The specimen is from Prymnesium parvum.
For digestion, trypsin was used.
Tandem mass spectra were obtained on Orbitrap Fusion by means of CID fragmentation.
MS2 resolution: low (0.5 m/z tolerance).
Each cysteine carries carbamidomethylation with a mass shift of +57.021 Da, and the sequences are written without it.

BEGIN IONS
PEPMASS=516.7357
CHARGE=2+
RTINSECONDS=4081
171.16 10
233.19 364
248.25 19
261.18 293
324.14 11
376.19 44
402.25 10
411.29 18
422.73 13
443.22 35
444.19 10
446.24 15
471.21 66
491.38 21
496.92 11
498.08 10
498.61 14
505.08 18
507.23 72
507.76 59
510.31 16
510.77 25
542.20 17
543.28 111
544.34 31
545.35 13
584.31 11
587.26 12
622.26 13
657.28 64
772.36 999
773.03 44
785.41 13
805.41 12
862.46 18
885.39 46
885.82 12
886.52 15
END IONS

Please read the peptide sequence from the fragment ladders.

The precursor is at m/z 516.7357, its charge is 2+, and its neutral mass is 1031.457 Da.

y-ion ladder, read starting at the C-terminus, from H2O plus a proton (19.018):
y(n) 411.29: +392.27 = a gap that this step does not resolve
y(n) 657.28: +245.99 = a gap that fits D + M, or F + V, or M(+15.99) + V (order open)
y(n) 772.36: +115.08 = D
y(n) 885.39: +113.03 = L/I
Intact peptide (MH+) less the final y ion: 147.07 = F

Stepping through the b ions from the N-terminus, beginning from a proton (1.007):
b2 261.18: +260.17 = a gap that fits E + M, or F + L/I, or L/I + M(+15.99), or P + Y (order open)
b3 376.19: +115.01 = D
b4 491.38: +115.19 = D

b 491.38 plus y 411.29 differs from the neutral mass plus two protons by 130.80 = M

The steps fix FLDDM[392.27 Da], where a mass stands for residues that they leave open. L = Leu or Ile.

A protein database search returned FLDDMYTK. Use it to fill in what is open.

392.27 Da is YTK, whose residues add up to 392.206.
Its calculated mass is 1031.463 Da, and the precursor gives 1031.457.

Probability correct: 99%
Fragment ions:
ion	m/z
a2	233.19
b2	261.18
b3	376.19
y3	411.29
y7^2+	443.22
b4	491.38
parent-18^2+	507.76
y5	657.28
y6	772.36
y7	885.39